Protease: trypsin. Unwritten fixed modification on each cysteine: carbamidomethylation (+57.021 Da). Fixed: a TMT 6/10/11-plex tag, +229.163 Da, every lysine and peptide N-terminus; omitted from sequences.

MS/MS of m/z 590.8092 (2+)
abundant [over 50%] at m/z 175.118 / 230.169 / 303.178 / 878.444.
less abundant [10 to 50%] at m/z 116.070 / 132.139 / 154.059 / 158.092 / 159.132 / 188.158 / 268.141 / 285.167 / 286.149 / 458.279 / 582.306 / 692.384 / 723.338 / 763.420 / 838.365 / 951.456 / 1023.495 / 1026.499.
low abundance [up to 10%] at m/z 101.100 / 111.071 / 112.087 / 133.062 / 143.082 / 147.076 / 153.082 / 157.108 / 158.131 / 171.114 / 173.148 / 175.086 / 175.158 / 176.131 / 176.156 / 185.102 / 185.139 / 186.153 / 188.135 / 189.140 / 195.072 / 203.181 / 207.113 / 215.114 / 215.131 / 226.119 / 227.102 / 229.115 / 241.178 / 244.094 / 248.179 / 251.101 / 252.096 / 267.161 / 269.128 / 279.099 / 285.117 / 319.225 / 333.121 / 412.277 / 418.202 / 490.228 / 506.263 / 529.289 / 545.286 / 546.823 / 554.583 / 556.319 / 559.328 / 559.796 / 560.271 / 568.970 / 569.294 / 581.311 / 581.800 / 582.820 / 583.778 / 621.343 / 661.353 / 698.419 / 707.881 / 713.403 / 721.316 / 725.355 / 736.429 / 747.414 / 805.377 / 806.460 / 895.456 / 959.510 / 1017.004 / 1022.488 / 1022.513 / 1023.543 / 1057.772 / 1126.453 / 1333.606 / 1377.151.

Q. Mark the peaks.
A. 175.118: y1; 303.178: y2; 418.202: y3; 560.271: y5; 723.338: y6; 838.365: y7; 458.279: b2; 621.343: b3; 692.384: b4; 763.420: b5; 878.444: b6; 157.108: y1-H2O; 158.092: y1-NH3; 285.167: y2-H2O; 286.149: y2-NH3; 581.800: parent-H2O++; 582.306: parent-NH3++; 143.082: int. AA; 244.094: int. DQ; 251.101: int. DY-CO; 279.099: int. DY; 112.087: immonium R-NH3; 230.169: cleaved tag

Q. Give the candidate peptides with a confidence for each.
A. LDYAADQR
Certainty: 0.99

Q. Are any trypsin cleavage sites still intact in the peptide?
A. No site was missed.

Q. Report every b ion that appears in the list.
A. b2, b3, b4, b5 and b6.

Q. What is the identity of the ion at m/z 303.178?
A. m/z 303.178 is y2: the last 2 residues (QR), charge 1+.

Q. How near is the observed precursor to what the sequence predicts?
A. The m/z should be 590.8116 in theory, so the error is -4.1 ppm.